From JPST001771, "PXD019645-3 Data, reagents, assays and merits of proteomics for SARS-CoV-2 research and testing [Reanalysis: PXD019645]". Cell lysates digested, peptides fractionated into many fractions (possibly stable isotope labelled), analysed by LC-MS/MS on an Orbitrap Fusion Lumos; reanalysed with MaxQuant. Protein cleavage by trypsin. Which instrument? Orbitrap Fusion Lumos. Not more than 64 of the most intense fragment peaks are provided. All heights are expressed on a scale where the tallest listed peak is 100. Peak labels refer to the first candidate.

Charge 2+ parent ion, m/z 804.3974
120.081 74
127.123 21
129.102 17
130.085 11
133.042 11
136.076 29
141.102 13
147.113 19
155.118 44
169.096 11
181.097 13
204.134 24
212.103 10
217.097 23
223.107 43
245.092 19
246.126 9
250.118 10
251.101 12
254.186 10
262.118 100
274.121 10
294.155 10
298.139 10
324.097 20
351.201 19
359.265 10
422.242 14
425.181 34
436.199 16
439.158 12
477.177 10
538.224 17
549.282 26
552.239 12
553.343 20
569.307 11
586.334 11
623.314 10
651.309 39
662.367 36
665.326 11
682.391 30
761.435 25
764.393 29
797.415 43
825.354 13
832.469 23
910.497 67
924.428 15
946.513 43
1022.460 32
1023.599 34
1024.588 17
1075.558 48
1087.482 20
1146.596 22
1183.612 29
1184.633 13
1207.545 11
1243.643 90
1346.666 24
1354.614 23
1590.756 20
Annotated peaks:
* 147.11 = y1+ +K
* 359.27 = y3+ +VI
* 553.34 = y5+ +GH
* 682.39 = y6+ +E
* 797.42 = y7+ +D
* 910.50 = y8+ +L
* 1183.61 = y10+ +C(cam)I
* 1346.67 = y11+ +Y
* 262.12 = b2+ +FN
* 425.18 = b3+ +Y
* 129.10 = y1-H2O+
* 130.09 = y1-NH3+
* 665.33 = y11-NH3++
* 245.09 = b2-NH3+
* 294.16 = internal GHV
* 439.16 = internal DEGH
* 120.08 = immonium F
* 133.04 = immonium C(cam)
* 136.08 = immonium Y
Putative peptide: FNYC(cam)ILDEGHVIK
Confidence: confident
Modifications: carbamidomethylation on C4
Calculated monoisotopic mass: 1606.7814 Da
Intensity explained: 37%
Cleavages seen: 8 of 12
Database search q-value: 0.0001